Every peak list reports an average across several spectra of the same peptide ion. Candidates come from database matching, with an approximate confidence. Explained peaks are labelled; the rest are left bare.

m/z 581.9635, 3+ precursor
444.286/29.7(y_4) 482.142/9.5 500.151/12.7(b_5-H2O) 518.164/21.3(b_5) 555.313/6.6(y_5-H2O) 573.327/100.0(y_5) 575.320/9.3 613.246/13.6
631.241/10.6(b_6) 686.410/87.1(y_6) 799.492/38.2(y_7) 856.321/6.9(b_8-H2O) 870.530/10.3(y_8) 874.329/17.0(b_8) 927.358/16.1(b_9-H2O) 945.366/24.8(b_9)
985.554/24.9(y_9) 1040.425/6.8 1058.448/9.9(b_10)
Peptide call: EDGSEIQDALLEIVGR 99%
Mods: none; Explained intensity: 91%; Backbone bonds with an ion: 8 of 15

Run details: Species sampled: Zea mays. Fragmentation used: CID.